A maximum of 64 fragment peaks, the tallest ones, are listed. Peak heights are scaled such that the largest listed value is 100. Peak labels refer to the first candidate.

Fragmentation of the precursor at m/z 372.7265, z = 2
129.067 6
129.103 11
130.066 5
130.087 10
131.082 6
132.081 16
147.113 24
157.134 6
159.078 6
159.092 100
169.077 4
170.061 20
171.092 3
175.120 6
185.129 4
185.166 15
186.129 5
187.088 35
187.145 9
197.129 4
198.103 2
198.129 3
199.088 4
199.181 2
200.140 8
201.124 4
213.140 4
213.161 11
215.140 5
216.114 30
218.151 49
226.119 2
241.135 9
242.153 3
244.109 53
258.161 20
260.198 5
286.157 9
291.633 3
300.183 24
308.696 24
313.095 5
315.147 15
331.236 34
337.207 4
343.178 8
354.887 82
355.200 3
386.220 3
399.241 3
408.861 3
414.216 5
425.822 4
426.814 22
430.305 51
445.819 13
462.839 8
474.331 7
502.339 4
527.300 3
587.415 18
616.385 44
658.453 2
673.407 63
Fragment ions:
y1 +K 147.113
y2 +A 218.151
y3 +L 331.236
y4 +V 430.305
y5 +W 616.385
y5++ 308.696
y6 +G 673.407
y6++ 337.207
b2 +AG 129.067
b3 +W 315.147
b4 +V 414.216
b5 +L 527.300
y1-H2O 129.103
y1-NH3 130.087
y2-H2O 200.140
y2-NH3 201.124
y5-NH3++ 300.183
a4 386.220
int(LA-CO) 157.134
int(LA) 185.129
int(VL-CO) 185.166
int(VL) 213.161
int(GW-CO) 216.114
int(GW) 244.109
int(WV-CO) 258.161
int(WV) 286.157
int(GWV) 343.178
int(WVL) 399.241
imm(W) 159.092
Call: AGWVLAK
P(correct): 99%
Not ruled out: none in contention
Formula: C36H57N9O8 | Error: +7.3 ppm | Backbone bonds with an ion: 6 of 6 | Measured neutral mass: 743.438 Da

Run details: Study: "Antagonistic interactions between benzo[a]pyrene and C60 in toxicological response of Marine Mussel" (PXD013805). Taxon: Mytilus galloprovincialis. Conditions of this sample: material: digestive gland. Proteins were cut into peptides with trypsin. Recorded on LTQ Orbitrap Velos.